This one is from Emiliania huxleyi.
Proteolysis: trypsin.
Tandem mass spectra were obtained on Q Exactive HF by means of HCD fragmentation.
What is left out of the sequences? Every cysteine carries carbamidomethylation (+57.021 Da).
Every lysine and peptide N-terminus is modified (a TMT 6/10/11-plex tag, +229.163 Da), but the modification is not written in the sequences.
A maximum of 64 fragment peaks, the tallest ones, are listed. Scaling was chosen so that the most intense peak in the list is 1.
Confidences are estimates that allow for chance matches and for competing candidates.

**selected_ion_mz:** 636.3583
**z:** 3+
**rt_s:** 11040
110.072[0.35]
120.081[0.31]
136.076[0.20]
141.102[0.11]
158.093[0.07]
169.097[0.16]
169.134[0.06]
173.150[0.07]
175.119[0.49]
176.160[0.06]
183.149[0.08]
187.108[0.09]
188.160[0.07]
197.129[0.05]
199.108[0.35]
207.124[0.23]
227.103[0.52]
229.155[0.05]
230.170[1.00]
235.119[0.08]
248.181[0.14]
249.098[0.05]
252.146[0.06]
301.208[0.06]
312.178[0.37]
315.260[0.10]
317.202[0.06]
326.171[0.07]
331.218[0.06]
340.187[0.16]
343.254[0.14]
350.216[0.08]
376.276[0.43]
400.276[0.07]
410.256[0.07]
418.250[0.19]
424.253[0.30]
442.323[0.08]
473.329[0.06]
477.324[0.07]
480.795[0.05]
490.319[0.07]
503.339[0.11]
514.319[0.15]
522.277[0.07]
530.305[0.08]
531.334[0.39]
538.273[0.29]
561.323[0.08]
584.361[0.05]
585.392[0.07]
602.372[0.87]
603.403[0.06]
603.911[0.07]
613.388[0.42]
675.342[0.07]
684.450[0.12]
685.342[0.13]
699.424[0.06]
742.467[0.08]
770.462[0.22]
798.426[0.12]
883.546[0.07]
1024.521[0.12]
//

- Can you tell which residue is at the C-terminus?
  Residue: arginine (R).

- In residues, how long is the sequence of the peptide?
  15 residues.

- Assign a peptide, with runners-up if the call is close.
  TSLAPALPELFPEHR
Reliability: very high, 99%

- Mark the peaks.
  110.07  H immonium
120.08  F immonium
158.09  y1-NH3
175.12  y1
230.17  cleaved tag
312.18  y2
331.22  b1
340.19  int LPE
418.25  b2
503.34  a3
531.33  b3
538.27  y4
584.36  b4-H2O
602.37  b4
685.34  y5
699.42  b5
742.47  a6
770.46  b6
798.43  y6
883.55  b7
1024.52  y8